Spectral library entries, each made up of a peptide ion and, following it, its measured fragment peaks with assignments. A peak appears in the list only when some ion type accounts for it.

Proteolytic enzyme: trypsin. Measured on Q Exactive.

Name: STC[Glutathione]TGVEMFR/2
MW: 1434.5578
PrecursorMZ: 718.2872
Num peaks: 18
120.081 4 immonium F
161.091 48 a2
171.076 13 b2-H2O
175.118 32 y1
189.086 55 b2
322.187 8 y2
453.226 37 y3
564.259 3 y4-H2O
565.248 3 y4-NH3
569.170 3 a3
582.269 75 y4
597.158 3 b3
681.346 7 y5
709.282 7 precursor-H2O 2+
738.359 57 y6
821.395 4 y7-H2O
839.406 100 y7
1247.485 10 y8
Confidence: fairly confident

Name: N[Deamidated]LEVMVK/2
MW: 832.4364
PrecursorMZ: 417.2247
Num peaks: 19
102.055 2 immonium E
104.053 7 immonium M
129.102 12 y1-H2O
130.086 8 y1-NH3
147.112 19 y1
201.123 100 a2
203.120 5 int VM-CO
211.107 2 b2-H2O
229.118 15 b2
231.117 4 int VM
246.181 8 y2
342.150 3 int EVM-H2O
358.164 2 b3
360.159 12 int EVM
377.222 11 y3
476.289 15 y4
587.322 10 y5-H2O
605.333 37 y5
718.416 3 y6
Confidence: confident

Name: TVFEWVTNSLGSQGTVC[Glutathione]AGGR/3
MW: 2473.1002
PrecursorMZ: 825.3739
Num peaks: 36
101.071 7 immonium Q
120.081 35 immonium F
159.091 27 immonium W
173.128 100 a2
175.118 7 y1
183.113 3 b2-H2O
201.123 57 b2
202.082 4 int NS
216.098 7 int TN
232.141 3 y2
249.123 5 int FE-CO
277.118 5 int FE
289.163 3 y3
348.191 8 b3
360.198 8 y4
387.202 3 int WVT
402.197 3 int VTNS
449.236 3 a4
459.222 4 b4-H2O
463.196 17 int FEW
477.234 9 b4
562.264 6 int VFEW
645.303 6 b5-H2O
663.312 4 b5
768.275 7 y5
848.363 3 y15-NH3 2+
856.871 3 y15 2+
867.339 6 y6
968.391 5 y7
1025.412 25 y8
1153.467 7 y9
1240.497 7 y10
1297.523 20 y11
1410.609 4 y12
1497.639 3 y13
1712.735 3 y15
Confidence: fairly confident